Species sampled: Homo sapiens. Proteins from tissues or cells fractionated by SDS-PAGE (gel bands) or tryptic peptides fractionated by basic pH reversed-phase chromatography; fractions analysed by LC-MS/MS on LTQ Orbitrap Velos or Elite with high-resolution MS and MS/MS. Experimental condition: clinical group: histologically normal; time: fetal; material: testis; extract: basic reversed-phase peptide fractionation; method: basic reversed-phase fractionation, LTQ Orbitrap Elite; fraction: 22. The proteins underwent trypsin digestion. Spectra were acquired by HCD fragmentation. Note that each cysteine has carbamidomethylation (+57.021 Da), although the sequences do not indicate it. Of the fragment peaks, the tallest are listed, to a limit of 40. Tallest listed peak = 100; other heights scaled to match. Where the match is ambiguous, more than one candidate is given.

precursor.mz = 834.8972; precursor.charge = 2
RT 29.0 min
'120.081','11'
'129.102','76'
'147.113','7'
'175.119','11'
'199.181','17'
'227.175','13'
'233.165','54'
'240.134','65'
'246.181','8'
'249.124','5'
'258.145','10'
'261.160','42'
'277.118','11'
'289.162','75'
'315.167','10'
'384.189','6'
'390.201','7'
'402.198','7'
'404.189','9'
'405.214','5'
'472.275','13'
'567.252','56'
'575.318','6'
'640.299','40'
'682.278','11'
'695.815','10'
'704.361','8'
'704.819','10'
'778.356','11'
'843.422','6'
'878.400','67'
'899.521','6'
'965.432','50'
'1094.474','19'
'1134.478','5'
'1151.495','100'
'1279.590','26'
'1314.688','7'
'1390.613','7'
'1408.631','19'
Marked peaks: 175.119 is y1, 289.162 is y3, 404.189 is y4, 567.252 is y5, 682.278 is y6, 878.400 is y8, 965.432 is y9, 1094.474 is y10, 1151.495 is y11, 1279.590 is y12, 640.299 is y12^2, 1408.631 is y13, 704.819 is y13^2, 778.356 is y14^2, 261.160 is b2, 390.201 is b3, 575.318 is b5, 704.361 is b6, 1134.478 is y11-NH3, 1390.613 is y13-H2O, 695.815 is y13-H2O^2, 233.165 is a2, 249.124 is int. FQ[Deamidated]-CO, 258.145 is int. Q[Deamidated]K, 277.118 is int. FQ[Deamidated], 315.167 is int. Q[Deamidated]KG, 402.198 is int. KGES, 405.214 is int. FQ[Deamidated]K, 120.081 is imm(F)
Candidate: IFQ[Deamidated]KGESPVDYDGGR - 99%
PTMs: deamidation on Q3
Elemental formula: C73H109N19O26
Calculated monoisotopic mass: 1667.7791 Da
Matched intensity: 76%
Backbone bonds with an ion: 12 of 14
Neutral mass: 1667.780 Da